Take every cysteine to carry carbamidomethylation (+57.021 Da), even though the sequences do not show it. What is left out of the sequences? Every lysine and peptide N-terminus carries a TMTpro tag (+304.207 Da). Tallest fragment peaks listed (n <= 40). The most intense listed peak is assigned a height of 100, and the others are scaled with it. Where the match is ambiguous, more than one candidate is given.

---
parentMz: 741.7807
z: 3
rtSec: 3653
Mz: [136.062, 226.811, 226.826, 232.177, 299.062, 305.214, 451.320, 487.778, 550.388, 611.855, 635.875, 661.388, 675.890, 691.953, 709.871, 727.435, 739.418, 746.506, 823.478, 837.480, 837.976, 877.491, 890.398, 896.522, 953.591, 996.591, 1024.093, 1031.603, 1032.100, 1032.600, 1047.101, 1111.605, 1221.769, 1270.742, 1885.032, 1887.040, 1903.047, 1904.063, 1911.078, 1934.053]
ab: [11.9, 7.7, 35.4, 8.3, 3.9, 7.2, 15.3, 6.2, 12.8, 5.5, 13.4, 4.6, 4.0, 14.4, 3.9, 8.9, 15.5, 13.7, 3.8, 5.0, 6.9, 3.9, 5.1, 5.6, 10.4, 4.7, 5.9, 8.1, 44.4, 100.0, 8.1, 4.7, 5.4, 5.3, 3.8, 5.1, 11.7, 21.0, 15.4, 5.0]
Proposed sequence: unidentified

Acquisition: The proteins had been digested by trypsin. Acquisition instrument: Orbitrap Fusion Lumos.